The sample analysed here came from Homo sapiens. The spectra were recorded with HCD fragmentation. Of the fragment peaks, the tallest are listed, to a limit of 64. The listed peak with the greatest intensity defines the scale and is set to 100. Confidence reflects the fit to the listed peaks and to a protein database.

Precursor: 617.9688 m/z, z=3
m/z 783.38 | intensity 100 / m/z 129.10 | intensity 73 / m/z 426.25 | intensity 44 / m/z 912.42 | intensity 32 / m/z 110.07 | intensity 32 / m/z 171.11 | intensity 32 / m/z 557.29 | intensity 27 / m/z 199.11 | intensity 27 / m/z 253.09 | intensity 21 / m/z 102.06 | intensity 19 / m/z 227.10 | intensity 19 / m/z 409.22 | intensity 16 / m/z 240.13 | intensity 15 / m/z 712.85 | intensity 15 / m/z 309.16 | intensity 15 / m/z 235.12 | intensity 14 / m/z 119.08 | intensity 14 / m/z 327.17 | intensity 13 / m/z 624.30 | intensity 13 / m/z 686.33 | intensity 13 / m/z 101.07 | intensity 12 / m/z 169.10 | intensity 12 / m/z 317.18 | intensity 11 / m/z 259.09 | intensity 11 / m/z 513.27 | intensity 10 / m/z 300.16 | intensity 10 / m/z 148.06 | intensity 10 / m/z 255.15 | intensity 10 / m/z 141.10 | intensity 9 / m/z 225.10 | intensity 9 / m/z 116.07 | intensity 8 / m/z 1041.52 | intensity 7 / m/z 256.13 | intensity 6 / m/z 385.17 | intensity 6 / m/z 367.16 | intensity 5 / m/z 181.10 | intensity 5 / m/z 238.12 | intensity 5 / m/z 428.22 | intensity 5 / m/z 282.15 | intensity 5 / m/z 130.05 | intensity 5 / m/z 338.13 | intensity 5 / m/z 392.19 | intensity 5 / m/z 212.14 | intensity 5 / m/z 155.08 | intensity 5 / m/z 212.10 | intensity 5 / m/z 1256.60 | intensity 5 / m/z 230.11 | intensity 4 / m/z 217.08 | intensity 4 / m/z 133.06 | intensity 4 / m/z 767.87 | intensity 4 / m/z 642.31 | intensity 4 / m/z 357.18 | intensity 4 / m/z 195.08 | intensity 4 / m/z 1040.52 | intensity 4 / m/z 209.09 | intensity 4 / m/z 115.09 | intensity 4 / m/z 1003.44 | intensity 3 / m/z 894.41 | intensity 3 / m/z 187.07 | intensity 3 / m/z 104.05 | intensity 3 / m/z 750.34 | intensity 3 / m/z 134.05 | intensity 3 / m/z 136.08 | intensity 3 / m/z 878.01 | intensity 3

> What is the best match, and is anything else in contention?
1. TPTQPASEKEPEMPGPR [almost certain]

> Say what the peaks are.
y7 783.38
y4 426.25
y8 912.42
a2 171.11
y5 557.29
b2 199.11
imm. E 102.06
int. EP 227.10
y4-NH3 409.22
y13^2 712.85
int. PTQ-H2O 309.16
int. PTQ 327.17
y6 686.33
imm. Q 101.07
int. PA 169.10
int. PASEK 513.27
b3 300.16
y2-NH3 255.15
int. PA-CO 141.10
int. PAS 256.13
int. PASE 385.17
b2-H2O 181.10
int. PAS-H2O 238.12
b4 428.22
b3-H2O 282.15
y7^2 392.19
int. PG 155.08
int. TQ-H2O 212.10
y11 1256.60
int. TQ 230.11
int. SE 217.08
y14-H2O^2 767.87
int. PASEKE 642.31
y9 1040.52
int. EP-H2O 209.09
y8-H2O 894.41
imm. M 104.05

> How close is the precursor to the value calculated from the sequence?
The computed m/z is 617.9684; the error is therefore +0.7 ppm.

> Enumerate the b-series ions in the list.
b2, b3 and b4.